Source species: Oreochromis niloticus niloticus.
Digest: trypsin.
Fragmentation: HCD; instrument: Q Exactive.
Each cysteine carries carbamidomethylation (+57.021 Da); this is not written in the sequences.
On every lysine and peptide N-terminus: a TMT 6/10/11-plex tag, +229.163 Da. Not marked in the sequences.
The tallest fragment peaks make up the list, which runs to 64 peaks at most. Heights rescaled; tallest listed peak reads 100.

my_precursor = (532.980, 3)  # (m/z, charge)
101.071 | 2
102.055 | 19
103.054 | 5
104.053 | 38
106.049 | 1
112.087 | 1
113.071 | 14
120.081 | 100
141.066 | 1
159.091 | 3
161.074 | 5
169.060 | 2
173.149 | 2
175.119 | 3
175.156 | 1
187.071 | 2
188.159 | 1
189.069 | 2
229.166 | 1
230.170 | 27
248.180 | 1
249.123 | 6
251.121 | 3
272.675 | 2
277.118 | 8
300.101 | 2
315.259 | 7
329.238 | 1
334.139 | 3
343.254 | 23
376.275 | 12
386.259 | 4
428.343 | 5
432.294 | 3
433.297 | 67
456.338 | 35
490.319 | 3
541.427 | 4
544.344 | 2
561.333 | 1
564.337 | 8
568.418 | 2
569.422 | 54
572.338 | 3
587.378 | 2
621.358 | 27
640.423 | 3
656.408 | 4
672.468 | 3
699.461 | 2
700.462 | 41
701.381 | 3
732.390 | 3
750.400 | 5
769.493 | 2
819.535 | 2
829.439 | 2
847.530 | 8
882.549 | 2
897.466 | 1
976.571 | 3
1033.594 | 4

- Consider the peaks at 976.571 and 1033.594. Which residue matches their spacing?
  The gap amounts to 57.023; the matching residue is glycine (G) at residue mass 57.021.

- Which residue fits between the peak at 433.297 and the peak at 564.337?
  Taking the difference yields 131.040, in agreement with methionine (M), residue mass 131.040.

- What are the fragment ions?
  376.28 → y1+
433.30 → y2+
564.34 → y3+
621.36 → y4+
750.40 → y5+
897.47 → y6+
343.25 → b1+
456.34 → b2+
569.42 → b3+
700.46 → b4+
847.53 → b5+
976.57 → b6+
1033.59 → b7+
732.39 → y5-H2O+
315.26 → a1+
428.34 → a2+
541.43 → a3+
672.47 → a4+
819.54 → a5+
161.07 → int GM-CO
169.06 → int EG-H2O
187.07 → int EG
189.07 → int GM
249.12 → int FE-CO
277.12 → int FE
334.14 → int FEG
102.06 → Imm-E
104.05 → Imm-M
120.08 → Imm-F
230.17 → intact tag

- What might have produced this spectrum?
  1. LILMFEGMGK (0.99)

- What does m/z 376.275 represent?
  What appears at m/z 376.275 is y1+, namely the last residue (K), charge 1+.